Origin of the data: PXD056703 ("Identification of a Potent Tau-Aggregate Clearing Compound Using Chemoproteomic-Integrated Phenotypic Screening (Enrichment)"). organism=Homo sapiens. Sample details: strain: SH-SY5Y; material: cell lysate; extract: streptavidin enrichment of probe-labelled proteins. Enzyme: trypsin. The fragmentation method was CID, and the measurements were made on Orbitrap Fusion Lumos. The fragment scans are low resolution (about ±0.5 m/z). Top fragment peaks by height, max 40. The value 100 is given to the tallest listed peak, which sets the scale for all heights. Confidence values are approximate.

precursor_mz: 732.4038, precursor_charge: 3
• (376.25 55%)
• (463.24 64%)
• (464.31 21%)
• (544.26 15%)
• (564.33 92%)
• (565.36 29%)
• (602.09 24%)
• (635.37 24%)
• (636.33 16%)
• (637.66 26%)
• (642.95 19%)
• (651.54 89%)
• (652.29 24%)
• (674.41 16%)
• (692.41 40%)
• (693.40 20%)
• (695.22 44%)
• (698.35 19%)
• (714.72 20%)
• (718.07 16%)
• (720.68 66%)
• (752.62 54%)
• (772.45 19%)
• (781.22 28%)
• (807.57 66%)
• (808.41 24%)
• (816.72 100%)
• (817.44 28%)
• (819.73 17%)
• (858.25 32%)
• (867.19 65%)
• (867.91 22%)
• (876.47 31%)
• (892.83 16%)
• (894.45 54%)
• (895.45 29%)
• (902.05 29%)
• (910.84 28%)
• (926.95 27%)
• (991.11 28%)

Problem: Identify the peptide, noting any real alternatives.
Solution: SGPVK[+229.1629]LEFDVSDGATSK[+229.1629] (firm)

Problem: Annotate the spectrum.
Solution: 376.25 [y1], 463.24 [y2], 464.31 [y2 M+1], 544.26 [b8++], 564.33 [y3], 565.36 [y3 M+1], 602.09 [b9++], 635.37 [y4], 651.54 [b10++], 652.29 [y14+++], 674.41 [y5-H2O], 692.41 [y5], 693.40 [y5 M+1], 695.22 [b11++], 698.35 [b5], 752.62 [b12++], 781.22 [b13++], 807.57 [y6 or b14-H2O++], 816.72 [b14++], 867.19 [b15++], 894.45 [y7], 895.45 [y7 M+1]

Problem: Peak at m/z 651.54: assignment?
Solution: m/z 651.54 corresponds to b10++, i.e. the first 10 residues (SGPVKLEFDV), charge 2+.

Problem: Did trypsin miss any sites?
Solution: The count is 1, after K5.